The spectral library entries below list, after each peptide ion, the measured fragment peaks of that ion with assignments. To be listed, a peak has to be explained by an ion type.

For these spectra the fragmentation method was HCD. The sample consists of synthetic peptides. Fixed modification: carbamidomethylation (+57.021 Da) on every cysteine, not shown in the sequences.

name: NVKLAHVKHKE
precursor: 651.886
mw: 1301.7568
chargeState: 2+
data:
  110.071: 25  # immonium H
  148.061: 9  # y1
  186.124: 100  # a2
  214.119: 33  # b2
  228.172: 9  # int VK
  237.134: 8  # int HV
  258.145: 10  # y2-H2O
  266.161: 45  # int KH
  276.156: 68  # y2
  308.171: 10  # int AHV
  322.188: 11  # int LAH
  325.189: 10  # b3-NH3
  365.232: 9  # int HVK
  394.257: 9  # int KHK
  413.214: 68  # y3
  421.255: 11  # int LAHV
  437.285: 12  # b4-H2O
  438.274: 15  # b4-NH3
  455.298: 30  # b4
  505.306: 10  # b9-H2O^2+
  526.337: 19  # b5
  541.310: 35  # y4
  545.330: 77  # y9^2+
  569.846: 18  # b10-NH3^2+
  578.360: 71  # b10^2+
  594.864: 12  # y10^2+
  640.381: 19  # y5
  642.878: 12  # p-H2O^2+
  643.374: 59  # p-NH3^2+
  663.393: 14  # b6
  734.468: 8  # a7
  762.468: 35  # b7
  777.436: 43  # y6
  848.476: 56  # y7
  890.559: 21  # b8
  961.558: 63  # y8
  1009.610: 26  # b9-H2O
  1089.656: 46  # y9
Est. probability: 99%